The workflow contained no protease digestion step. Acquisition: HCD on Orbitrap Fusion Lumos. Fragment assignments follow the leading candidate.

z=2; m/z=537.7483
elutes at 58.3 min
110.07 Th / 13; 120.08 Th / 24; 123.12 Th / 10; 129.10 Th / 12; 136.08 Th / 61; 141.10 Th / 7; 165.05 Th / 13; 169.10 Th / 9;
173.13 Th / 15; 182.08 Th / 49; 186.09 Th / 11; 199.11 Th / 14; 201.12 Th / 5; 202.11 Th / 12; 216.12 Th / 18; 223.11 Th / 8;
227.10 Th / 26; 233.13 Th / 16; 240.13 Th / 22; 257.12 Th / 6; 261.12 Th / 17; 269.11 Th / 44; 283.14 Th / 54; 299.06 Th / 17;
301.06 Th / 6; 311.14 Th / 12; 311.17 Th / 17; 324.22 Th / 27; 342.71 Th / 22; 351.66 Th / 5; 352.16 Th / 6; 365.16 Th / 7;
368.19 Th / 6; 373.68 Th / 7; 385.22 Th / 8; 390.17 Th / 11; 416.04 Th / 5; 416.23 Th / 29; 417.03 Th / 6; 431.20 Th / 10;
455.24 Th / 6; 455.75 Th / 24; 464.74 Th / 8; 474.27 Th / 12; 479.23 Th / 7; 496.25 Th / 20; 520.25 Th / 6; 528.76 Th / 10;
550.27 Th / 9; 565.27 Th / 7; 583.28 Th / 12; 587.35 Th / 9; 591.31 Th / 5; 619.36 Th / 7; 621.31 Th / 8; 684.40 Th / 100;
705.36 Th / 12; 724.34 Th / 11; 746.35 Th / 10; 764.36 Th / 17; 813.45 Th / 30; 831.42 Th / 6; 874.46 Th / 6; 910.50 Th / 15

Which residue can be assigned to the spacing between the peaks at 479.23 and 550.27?
With a residue mass of 71.04, alanine (A) matches the gap of 71.04.

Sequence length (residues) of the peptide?
Length: 10 residues.

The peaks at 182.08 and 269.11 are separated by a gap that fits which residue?
The spacing of 87.03 matches serine (S), whose residue mass is 87.03.

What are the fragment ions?
m/z 182.08: y1 +Y
m/z 269.11: y2 +S
m/z 764.36: y8
m/z 311.14: b2 +YF
m/z 479.23: b4 +PA
m/z 550.27: b5 +A
m/z 621.31: b6 +A
m/z 746.35: y8-H2O
m/z 283.14: a2
m/z 240.13: internal PAA
m/z 257.12: internal AGQ
m/z 311.17: internal PAAA
m/z 368.19: internal PAAAG
m/z 496.25: internal PAAAGQ
m/z 120.08: Imm-F
m/z 136.08: Imm-Y

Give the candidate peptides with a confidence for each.
YFPAAAGQSY - high

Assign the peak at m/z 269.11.
What appears at m/z 269.11 is y2, namely the last 2 residues (SY), charge 1+.